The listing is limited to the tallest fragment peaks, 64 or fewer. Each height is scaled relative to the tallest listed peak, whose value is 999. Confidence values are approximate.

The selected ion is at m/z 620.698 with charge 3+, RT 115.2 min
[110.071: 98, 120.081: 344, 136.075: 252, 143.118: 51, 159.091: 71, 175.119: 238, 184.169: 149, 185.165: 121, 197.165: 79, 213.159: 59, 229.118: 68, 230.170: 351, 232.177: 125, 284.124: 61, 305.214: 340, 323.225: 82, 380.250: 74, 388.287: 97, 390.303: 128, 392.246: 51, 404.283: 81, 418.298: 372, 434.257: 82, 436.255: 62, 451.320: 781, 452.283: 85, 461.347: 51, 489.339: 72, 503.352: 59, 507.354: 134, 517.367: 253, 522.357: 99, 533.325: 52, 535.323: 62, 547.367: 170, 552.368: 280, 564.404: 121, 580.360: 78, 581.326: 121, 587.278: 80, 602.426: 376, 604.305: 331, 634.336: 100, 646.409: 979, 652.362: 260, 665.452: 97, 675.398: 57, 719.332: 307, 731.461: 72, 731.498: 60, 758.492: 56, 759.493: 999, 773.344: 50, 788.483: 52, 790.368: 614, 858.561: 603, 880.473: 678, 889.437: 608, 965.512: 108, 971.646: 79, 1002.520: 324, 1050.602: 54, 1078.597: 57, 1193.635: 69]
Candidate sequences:
1. [TMTpro]-IVELVIVADNSEVR: confident
Modified residues: a TMTpro tag on the N-terminus
Formula: C76[13C]7H143N19[15N]2O26
Theoretical neutral mass: 1859.0689 Da
Intensity explained: 51%
Backbone bonds with an ion: 10 of 13
Source protein: Disintegrin and metalloproteinase domain-containing protein 15 (Adam15, O88839)
Protein's organism: Mus musculus
Measured neutral mass: 1859.072 Da
Residues whose order the peaks leave open: N10-V13
Peak identities:
y1 175.119
int LV-28 185.165
int LV 213.159
int VE 229.118
whole tag 305.214
a1 390.303
b1 418.298
b2 517.367
y5-17 587.278
y5 604.305
b3 646.409
y6 719.332
a4 731.498
b4 759.493
y7-17 773.344
y7 790.368
b5 858.561
y8 889.437
b6 971.646
y9 1002.520
Further peaks fit a co-eluting peptide: [TMTpro]-FEALDLAELTK[TMTpro] [z=3] - y1 451.320, y2 552.368, b2 581.326, b3 652.362, y3 665.452, b5 880.473, b8 1193.635

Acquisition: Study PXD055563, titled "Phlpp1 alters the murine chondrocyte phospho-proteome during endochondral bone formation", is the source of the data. Species: Mus musculus. Sample details: material: chondrocytes; extract: total protein (unenriched); fraction: 07. Proteins were digested with trypsin. Run on Orbitrap Fusion Lumos.